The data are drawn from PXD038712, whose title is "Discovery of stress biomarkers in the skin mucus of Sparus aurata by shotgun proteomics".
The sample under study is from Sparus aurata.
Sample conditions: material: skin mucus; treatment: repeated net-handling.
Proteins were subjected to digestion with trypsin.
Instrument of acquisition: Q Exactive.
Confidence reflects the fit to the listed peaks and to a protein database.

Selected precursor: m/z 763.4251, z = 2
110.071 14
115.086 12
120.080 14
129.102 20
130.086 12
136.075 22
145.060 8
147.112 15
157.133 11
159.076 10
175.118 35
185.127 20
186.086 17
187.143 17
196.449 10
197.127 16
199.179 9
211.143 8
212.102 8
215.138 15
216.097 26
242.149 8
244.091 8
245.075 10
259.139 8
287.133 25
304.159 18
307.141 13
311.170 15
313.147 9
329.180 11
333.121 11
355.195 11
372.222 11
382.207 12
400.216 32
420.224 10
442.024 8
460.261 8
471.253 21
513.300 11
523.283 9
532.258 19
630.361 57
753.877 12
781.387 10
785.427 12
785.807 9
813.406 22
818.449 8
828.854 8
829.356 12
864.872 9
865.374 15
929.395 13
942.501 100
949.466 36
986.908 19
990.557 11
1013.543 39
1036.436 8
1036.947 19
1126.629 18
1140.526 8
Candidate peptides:
* IASGALAPSQPLLC[+57.0215]K, 0.98
Theoretical neutral mass: 1524.8334 Da; Mass error: +1.5 ppm; Share of listed intensity explained: 46%; Backbone bonds with an ion: 9 of 14; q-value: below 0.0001; Source protein: RNA binding motif single stranded interacting protein 1 (RBMS1, A0A671XW68); Taxon: Sparus aurata; Residues whose order the peaks leave open: I1-A2, S3-G4, P8-Q10, P11-L12
Annotation: 147.112 -> y1 | 307.141 -> y2 | 420.224 -> y3 | 630.361 -> y5 | 942.501 -> y8 | 1013.543 -> y9 | 1126.629 -> y10 | 185.127 -> b2 | 329.180 -> b4 | 400.216 -> b5 | 513.300 -> b6 | 129.102 -> y1-18 | 130.086 -> y1-17 | 311.170 -> b4-18 | 382.207 -> b5-18 | 157.133 -> a2 | 372.222 -> a5 | 216.097 -> internal ASG | 242.149 -> internal GAL | 287.133 -> internal ASGA | 313.147 -> internal PSQ | 523.283 -> internal PSQPL